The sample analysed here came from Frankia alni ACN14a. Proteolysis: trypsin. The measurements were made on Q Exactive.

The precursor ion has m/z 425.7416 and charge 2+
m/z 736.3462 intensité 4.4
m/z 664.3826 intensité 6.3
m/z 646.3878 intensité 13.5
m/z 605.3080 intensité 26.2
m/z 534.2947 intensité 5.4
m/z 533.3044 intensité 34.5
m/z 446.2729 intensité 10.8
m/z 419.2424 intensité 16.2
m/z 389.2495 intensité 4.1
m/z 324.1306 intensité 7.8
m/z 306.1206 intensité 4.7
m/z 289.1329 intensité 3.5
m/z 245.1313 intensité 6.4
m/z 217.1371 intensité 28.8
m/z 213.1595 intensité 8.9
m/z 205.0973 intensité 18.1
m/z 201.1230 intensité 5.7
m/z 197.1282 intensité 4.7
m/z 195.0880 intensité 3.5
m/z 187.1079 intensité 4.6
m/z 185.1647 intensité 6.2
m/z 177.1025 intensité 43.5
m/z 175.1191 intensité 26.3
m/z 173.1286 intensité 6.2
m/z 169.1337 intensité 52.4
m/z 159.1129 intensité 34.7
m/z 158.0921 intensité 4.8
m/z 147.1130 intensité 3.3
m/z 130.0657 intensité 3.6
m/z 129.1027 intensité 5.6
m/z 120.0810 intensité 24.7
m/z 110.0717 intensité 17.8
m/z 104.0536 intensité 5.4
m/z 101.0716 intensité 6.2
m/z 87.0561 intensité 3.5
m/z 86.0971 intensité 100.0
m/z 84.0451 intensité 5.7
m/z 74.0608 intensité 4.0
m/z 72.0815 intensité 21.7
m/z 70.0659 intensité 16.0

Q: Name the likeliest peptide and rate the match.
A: GFLSGTIR, very strong, 99%

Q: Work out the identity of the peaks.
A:
| m/z | ion |
|---|---|
| 175.1191 | y(1) |
| 389.2495 | y(3) |
| 446.2729 | y(4) |
| 533.3044 | y(5) |
| 646.3878 | y(6) |
| 205.0973 | b(2) |
| 158.0921 | y(1)-17 |
| 177.1025 | a(2) |
| 173.1286 | internal-LS-28 |
| 201.1230 | internal-LS |
| 74.0608 | imm(T) |
| 86.0971 | imm(L/I) |
| 120.0810 | imm(F) |

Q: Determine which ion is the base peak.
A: m/z 86.0971, ion imm(L/I), the immonium ion of leucine or isoleucine.

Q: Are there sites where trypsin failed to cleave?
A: Missed sites: 0.